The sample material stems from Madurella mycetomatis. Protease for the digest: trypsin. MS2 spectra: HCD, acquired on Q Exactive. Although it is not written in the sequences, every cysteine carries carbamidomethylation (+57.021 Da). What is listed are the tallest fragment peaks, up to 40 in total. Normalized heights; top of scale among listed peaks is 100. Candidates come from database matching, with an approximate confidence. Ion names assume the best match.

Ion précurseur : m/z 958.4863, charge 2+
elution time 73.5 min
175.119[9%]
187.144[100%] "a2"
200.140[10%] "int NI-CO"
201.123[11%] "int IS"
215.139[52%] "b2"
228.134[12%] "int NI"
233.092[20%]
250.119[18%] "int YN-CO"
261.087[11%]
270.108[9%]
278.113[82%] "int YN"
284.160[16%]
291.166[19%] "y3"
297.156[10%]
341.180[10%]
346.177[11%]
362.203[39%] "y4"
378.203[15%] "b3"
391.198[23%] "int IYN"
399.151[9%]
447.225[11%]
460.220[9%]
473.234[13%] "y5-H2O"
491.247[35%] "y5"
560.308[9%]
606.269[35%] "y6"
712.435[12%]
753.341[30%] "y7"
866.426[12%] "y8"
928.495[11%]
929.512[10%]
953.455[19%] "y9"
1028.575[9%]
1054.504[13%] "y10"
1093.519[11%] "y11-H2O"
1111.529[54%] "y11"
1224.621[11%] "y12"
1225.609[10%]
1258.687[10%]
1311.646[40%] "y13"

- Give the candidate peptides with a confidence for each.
  TIYNISIGTSLFDEAGSK
How sure: almost certain

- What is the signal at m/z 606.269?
  m/z 606.269 is assigned as y6, that is, the last 6 residues (DEAGSK), charge 1+.

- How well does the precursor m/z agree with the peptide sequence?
  The error is +0.3 ppm, given a calculated m/z of 958.4860.

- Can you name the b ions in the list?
  b2 and b3.

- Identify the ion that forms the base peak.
  The peak at m/z 187.144 comes from a2, that is, the first 2 residues (TI), charge 1+, minus CO.